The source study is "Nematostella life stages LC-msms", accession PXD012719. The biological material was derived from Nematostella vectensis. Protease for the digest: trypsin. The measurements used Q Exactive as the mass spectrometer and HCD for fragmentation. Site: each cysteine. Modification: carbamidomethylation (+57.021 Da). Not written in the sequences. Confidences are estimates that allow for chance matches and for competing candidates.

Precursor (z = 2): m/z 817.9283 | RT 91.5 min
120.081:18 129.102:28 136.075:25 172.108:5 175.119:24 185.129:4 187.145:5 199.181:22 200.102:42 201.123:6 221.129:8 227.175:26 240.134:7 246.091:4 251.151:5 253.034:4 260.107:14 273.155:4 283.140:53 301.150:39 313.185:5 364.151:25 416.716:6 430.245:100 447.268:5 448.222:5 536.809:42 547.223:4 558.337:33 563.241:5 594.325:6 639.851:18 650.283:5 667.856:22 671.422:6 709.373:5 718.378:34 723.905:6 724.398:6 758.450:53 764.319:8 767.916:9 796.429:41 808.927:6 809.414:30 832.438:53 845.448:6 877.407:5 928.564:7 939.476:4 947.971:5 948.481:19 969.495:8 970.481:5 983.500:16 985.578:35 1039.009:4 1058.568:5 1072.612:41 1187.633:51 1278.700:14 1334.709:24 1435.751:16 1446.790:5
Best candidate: [Carbamyl]-GVTFDSGGISLKPSAR - high
PTMs: carbamylation on the N-terminus
Molecular formula: C70H115N21O24
Theoretical neutral mass: 1633.8424 Da
Precursor error: -0.2 ppm
Backbone bonds with an ion: 13 of 15
Organism: Nematostella vectensis
Neutral mass: 1633.842 Da
Fragment ions: 175.119 y1, 430.245 y4, 558.337 y5, 671.422 y6, 758.450 y7, 928.564 y9, 985.578 y10, 1072.612 y11, 536.809 y11++, 1187.633 y12, 594.325 y12++, 1334.709 y13, 667.856 y13++, 1435.751 y14, 718.378 y14++, 767.916 y15++, 200.102 b2, 301.150 b3, 448.222 b4, 563.241 b5, 650.283 b6, 764.319 b8, 877.407 b9, 709.373 y14-H2O++, 283.140 b3-H2O, 172.108 a2, 273.155 a3, 808.927 parent-H2O++, 809.414 parent-NH3++, 201.123 VT internal, 313.185 KPS internal, 364.151 TFD internal, 120.081 F immonium